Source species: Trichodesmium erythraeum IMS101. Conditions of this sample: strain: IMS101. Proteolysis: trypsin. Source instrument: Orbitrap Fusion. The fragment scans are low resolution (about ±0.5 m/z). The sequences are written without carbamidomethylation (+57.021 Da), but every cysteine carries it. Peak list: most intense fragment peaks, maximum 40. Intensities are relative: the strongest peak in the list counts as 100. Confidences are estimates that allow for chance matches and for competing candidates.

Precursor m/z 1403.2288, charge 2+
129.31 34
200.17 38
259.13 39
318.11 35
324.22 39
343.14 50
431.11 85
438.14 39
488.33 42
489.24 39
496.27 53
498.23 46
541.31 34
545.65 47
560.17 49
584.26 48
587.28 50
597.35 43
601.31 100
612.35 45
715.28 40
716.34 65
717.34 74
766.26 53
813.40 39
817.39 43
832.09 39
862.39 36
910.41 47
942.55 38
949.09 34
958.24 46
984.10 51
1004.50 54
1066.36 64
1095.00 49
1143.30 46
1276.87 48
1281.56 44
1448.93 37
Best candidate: VVVTGMGAITPIGNTLSEYWDGLLNGK
P(correct): 90%
Chemical formula: C126H201N31O39S; Monoisotopic mass: 2804.4419 Da; Matched intensity: 24%; Protein's organism: Trichodesmium erythraeum; Neutral mass: 2804.443 Da; Order not shown by the fragments: V1-M6, G7-A8, I9-L16, S17-W20, G22-L23, N25-K27
Fragment ions:
| m/z | ion |
|---|---|
| 601.31 | y6 |
| 431.11 | y4 |
| 716.34 | y7 |
| 587.28 | b6 |
| 1281.56 | y11 |
| 715.28 | b8 |
| 438.14 | b5-18 |
| 318.11 | y3 |